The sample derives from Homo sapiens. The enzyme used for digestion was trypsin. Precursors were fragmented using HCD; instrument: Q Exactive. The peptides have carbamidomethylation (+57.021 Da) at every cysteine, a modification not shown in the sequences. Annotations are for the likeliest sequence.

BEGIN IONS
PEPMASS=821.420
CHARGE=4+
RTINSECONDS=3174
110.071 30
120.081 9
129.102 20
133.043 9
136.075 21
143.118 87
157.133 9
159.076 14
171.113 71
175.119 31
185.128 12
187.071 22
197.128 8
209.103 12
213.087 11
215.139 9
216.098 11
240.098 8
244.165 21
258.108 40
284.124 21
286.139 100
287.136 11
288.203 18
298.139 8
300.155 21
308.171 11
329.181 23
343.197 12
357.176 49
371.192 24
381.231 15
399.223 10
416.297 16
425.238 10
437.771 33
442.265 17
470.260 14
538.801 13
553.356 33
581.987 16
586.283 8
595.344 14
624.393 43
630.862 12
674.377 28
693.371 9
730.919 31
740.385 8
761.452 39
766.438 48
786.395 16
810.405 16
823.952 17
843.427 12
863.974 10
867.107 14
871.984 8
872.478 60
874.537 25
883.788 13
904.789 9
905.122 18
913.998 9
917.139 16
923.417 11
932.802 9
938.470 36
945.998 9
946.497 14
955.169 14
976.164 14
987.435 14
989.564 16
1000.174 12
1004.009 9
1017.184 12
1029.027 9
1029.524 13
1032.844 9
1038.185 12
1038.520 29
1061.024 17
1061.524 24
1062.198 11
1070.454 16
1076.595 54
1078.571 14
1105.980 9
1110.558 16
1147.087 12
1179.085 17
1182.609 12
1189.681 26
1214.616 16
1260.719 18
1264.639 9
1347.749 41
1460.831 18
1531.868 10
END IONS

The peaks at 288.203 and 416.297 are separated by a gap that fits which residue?
They sit 128.094 apart, and that matches lysine (K) (residue mass 128.095).

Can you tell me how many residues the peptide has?
A total of 31 residues.

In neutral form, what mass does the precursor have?
Result 3281.651 Da; calc: (m/z − 1.00728) × 4.

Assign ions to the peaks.
175.12	y1 +R
288.20	y2 +L
416.30	y3 +K
553.36	y4 +H
624.39	y5 +A
761.45	y6 +H
381.23	y6(2+)
874.54	y7 +L
437.77	y7(2+)
989.56	y8 +D
1076.60	y9 +S
538.80	y9(2+)
1189.68	y10 +L
595.34	y10(2+)
1260.72	y11 +A
630.86	y11(2+)
1347.75	y12 +S
674.38	y12(2+)
1460.83	y13 +L
730.92	y13(2+)
1531.87	y14 +A
766.44	y14(2+)
823.95	y15(2+) +N(deam)
872.48	y16(2+) +P
581.99	y16(3+)
946.00	y17(2+) +M(ox)
1061.02	y19(2+) +DD
1110.56	y20(2+) +V
1179.09	y21(2+) +H
786.40	y21(3+)
904.79	y25(3+)
938.47	y26(3+) +T
976.16	y27(3+) +L
1038.19	y29(3+) +DA
171.11	b2 +VA
286.14	b3 +D
357.18	b4 +A
470.26	b5 +L
914.00	y17-64(2+)
1029.03	y19-64(2+)
1147.09	y21-64(2+)
143.12	a2
329.18	a4
442.27	a5
157.13	AL-28 internal
159.08	SA internal
185.13	AL internal
187.07	AD internal
197.13	LT-18 internal
209.10	AH internal
213.09	PN(deam) internal
215.14	LT internal
216.10	TN internal
258.11	ADA internal
284.12	PN(deam)A internal
287.14	TNA internal
300.16	DAL internal
308.17	VAH internal
343.20	ALSA internal
371.19	ADAL internal
110.07	immonium H
905.12	y25(3+) 13C
946.50	y17(2+) 13C
1029.52	y19-64(2+) 13C
1038.52	y29(3+) 13C
1061.52	y19(2+) 13C

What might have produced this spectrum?
VADALTNAVAHVDDM(ox)PN(deam)ALSALSDLHAHKLR - 0.99

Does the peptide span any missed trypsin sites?
No cut occurred after K29, so the count is 1.